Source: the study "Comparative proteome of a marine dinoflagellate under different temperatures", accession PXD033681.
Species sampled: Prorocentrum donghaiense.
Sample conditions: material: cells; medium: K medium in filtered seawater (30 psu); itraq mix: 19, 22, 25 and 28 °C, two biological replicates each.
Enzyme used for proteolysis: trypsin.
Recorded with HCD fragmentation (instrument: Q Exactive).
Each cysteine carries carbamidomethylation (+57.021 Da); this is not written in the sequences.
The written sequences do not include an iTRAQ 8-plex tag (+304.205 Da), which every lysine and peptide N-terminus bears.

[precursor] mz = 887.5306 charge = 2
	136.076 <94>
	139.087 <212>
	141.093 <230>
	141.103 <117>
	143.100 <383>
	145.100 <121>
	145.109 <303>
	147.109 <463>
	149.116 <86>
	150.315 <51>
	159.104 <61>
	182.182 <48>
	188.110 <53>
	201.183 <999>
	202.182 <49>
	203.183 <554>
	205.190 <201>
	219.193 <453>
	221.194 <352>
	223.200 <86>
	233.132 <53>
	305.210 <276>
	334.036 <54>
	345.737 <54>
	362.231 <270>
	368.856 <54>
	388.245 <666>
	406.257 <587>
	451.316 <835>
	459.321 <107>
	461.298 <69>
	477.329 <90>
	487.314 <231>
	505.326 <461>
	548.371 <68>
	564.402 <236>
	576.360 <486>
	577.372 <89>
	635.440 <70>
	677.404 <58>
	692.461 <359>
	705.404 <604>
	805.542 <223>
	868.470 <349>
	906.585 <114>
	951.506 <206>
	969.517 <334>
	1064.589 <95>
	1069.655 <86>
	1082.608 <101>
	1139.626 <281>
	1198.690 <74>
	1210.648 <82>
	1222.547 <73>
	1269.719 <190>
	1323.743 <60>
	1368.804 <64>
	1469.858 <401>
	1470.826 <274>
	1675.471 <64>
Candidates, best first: {"TVAEYTLGALK": "firm"}
Modified residues: only the fixed ones | Formula: C67[13C]14H136N18[15N]2O23 | Theoretical neutral mass: 1773.0498 Da | Error: -1.8 ppm | Matched intensity: 48% | Cleavages seen: 10 of 10 | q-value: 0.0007 | Neutral mass: 1773.047 Da | Stretches of unproven order: none
What each peak is:
  451.316 y1
  705.404 b4
  406.257 b1
  576.360 b3
  505.326 b2
  692.461 y4
  868.470 b5
  969.517 b6
  1139.626 b8
  305.210 intact tag
  564.402 y2
  487.314 b2-H2O
  805.542 y5
  951.506 b6-H2O
  1269.719 y9
  906.585 y6
  1082.608 b7
  1064.589 b7-H2O
  136.076 imm. Y
  477.329 a2
  1069.655 y7
  1210.648 b9
  1198.690 y8
  635.440 y3
  548.371 a3
  1368.804 y10
  1323.743 b10